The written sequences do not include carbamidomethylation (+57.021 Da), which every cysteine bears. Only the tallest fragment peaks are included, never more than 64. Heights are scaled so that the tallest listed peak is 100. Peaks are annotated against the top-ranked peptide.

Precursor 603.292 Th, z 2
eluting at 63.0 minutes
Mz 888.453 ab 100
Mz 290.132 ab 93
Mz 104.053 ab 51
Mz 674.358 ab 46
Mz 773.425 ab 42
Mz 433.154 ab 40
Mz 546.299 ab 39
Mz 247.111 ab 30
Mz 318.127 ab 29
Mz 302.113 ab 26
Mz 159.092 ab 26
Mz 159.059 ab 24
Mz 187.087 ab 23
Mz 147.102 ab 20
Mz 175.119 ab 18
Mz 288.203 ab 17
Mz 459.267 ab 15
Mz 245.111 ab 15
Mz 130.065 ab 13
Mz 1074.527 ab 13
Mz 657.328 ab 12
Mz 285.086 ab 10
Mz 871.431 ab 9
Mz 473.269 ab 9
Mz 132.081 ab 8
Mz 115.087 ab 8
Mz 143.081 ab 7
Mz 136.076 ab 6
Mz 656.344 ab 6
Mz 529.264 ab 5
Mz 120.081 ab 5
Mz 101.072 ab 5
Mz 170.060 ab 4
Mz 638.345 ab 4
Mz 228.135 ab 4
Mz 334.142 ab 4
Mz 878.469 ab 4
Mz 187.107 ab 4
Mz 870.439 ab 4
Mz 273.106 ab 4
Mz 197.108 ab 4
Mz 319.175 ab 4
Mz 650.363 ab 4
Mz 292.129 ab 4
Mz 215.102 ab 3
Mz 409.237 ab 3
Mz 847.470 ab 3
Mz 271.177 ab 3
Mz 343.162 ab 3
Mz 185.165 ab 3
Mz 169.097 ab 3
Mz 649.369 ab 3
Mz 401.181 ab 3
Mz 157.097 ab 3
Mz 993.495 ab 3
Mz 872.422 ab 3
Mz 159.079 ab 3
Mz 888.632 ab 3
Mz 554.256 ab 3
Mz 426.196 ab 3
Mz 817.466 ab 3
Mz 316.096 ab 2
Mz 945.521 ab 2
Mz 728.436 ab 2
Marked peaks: y1 175.119, y2 288.203, y4 459.267, y5 546.299, y6 674.358, y7 773.425, y8 888.453, y9 1074.527, b2 318.127, b3 433.154, y2-NH3 271.177, y6-H2O 656.344, y6-NH3 657.328, y8-H2O 870.439, y8-NH3 871.431, a2 290.132, internal DV-CO 187.107, internal DV 215.102, internal VQ 228.135, internal WD 302.113, internal DVQ 343.162, internal WDV 401.181, immonium Q 101.072, immonium M 104.053, immonium W 159.092
Candidate: MWDVQSGNLR 99%
Elemental formula: C51H80N16O16S
Theoretical neutral mass: 1204.5659 Da
Share of listed intensity explained: 70%
Order taken from the database: G7-N8

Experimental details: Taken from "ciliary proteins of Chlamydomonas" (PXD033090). The sample was obtained from Chlamydomonas reinhardtii. Conditions of this sample: strain: 21gr (CC-1690, mt+); genotype: wild type; material: cilia. Protein cleavage by trypsin. Setup: Q Exactive HF, HCD.